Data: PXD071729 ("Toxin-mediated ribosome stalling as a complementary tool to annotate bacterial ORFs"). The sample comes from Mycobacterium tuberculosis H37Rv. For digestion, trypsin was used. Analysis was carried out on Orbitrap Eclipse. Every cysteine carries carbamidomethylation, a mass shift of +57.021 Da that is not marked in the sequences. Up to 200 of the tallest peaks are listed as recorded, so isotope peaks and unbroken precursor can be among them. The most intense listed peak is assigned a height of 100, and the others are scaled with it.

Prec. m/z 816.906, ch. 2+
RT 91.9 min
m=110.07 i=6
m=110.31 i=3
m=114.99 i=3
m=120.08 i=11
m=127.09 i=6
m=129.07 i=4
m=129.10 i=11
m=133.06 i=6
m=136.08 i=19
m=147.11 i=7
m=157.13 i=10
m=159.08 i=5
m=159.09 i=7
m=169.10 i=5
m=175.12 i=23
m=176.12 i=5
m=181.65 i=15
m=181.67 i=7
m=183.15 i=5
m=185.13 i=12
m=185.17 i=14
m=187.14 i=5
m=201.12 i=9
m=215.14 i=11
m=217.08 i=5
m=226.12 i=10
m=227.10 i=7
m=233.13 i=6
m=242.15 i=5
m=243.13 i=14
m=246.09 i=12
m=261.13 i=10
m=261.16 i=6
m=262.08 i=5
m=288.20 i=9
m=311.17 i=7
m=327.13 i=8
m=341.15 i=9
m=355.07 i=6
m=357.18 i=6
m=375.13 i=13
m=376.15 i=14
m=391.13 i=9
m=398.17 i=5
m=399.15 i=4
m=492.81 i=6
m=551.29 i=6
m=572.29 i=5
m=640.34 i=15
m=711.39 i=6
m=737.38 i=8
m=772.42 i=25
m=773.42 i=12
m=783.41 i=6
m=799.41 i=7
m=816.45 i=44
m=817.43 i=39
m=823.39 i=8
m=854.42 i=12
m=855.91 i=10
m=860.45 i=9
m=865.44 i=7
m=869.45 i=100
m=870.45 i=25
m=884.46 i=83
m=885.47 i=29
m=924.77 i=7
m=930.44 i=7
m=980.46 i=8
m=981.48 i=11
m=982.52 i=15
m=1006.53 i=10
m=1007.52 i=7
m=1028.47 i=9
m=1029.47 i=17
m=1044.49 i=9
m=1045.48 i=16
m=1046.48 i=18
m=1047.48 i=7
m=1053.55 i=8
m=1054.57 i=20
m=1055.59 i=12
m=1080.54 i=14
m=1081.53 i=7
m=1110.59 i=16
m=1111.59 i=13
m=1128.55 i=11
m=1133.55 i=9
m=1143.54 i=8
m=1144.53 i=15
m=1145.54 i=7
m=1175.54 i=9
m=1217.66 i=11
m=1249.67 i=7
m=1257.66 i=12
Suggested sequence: M(+15.99)LDFGALPPEINSGR, 0.99
Modifications: oxidation on M1 | Molecular formula: C71H113N19O23S | Intensity explained: 23% | Backbone bonds with an ion: 7 of 14 | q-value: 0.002 | Protein: PPE family protein PPE32 (PPE32, P9WI05) | Protein positions: 1-15 | Species: Mycobacterium tuberculosis | Order taken from the database: M1-L2, P8-G14
Annotation: [(120.08, "F immonium"), (175.12, "y1"), (176.12, "y1 13C"), (233.13, "a2"), (242.15, "int. GAL"), (261.13, "b2"), (357.18, "int. EIN"), (376.15, "b3"), (869.45, "y8"), (870.45, "y8 13C"), (982.52, "y9"), (1053.55, "y10"), (1110.59, "y11"), (1111.59, "y11 13C"), (1257.66, "y12")]